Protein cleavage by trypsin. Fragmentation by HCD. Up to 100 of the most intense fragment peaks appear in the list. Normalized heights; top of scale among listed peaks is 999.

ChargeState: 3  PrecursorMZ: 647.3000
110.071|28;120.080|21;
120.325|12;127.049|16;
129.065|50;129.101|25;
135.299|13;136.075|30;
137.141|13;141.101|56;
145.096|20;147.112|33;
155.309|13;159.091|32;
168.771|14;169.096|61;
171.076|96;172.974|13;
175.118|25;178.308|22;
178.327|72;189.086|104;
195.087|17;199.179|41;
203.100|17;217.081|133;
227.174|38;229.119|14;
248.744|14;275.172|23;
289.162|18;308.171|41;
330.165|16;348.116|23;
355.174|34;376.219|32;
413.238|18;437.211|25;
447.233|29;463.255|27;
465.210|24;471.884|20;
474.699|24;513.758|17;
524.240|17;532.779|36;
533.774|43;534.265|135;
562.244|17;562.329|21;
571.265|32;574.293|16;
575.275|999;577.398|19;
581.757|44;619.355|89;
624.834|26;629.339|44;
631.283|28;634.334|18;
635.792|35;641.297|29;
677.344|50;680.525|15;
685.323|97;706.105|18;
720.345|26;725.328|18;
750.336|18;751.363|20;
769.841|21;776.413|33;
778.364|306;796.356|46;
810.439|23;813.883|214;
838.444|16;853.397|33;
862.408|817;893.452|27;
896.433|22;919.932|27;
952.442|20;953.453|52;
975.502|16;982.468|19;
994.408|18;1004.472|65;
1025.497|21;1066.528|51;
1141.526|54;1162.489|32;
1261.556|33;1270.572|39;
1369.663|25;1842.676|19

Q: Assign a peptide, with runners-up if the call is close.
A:
#1 TDPAWVEHC(nem)VDVSTQK (0.99)

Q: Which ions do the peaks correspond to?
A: 110.071 (H immonium); 129.101 (y1-H2O); 141.101 (internal PA-CO); 147.112 (y1); 159.091 (W immonium); 169.096 (internal PA); 189.086 (a2); 217.081 (b2); 229.119 (internal VE); 275.172 (y2); 330.165 (y6-H2O²⁺); 355.174 (internal PAW); 376.219 (y3); 463.255 (y4); 562.329 (y5); 571.265 (y9²⁺); 575.275 (y14³⁺); 635.792 (y10²⁺); 641.297 (p-H2O³⁺); 677.344 (y6); 685.323 (y11²⁺); 720.345 (internal PAWVEH); 769.841 (y12-NH3²⁺); 776.413 (y7); 778.364 (y12²⁺); 813.883 (y13²⁺); 853.397 (y14-H2O²⁺); 862.408 (y14²⁺); 919.932 (y15²⁺); 1004.472 (y8); 1141.526 (y9); 1270.572 (y10); 1369.663 (y11)